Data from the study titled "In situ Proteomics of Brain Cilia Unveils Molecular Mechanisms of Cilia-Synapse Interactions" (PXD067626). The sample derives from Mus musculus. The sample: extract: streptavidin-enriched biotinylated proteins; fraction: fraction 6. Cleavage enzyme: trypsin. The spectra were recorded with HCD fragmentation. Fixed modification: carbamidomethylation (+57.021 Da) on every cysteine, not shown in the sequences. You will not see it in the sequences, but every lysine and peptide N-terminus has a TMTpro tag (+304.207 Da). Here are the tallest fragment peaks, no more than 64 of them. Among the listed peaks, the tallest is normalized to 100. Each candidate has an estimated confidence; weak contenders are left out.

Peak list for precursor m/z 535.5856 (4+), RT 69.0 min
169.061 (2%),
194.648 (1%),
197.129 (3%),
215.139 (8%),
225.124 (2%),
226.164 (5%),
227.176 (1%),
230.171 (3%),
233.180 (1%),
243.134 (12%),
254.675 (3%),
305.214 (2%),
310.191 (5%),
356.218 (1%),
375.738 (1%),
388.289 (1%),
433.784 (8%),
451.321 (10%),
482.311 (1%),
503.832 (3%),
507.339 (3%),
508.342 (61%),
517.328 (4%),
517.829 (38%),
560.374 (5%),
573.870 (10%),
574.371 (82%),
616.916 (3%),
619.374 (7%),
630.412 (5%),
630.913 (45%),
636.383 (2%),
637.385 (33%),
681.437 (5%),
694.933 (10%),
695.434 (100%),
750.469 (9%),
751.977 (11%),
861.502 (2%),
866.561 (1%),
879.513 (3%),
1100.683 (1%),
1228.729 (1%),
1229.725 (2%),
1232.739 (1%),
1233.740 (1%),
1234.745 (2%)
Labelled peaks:
y1 451.321
y1 2+ 226.164
y2 508.342
y2 2+ 254.675
y3 637.385
y4 750.469
y4 2+ 375.738
y5 879.513
b2 866.561
b2 2+ 433.784
b3 2+ 482.311
b4 2+ 517.829
b5 2+ 574.371
b6 2+ 630.913
b7 2+ 695.434
b8 2+ 751.977
y3-H2O 619.374
y3-H2O 2+ 310.191
y5-H2O 861.502
internal LE-CO 215.139
internal LE-H2O 225.124
internal LL 227.176
internal LE 243.134
internal LLE 356.218
intact tag 305.214
Top hit: KEPALLELEGK
How sure: high, 99%
Other candidates: -
Theoretical neutral mass: 2138.3132 Da | Share of listed intensity explained: 86% | Bonds covered: 9 of 10 | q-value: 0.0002 | Protein's organism: Mus musculus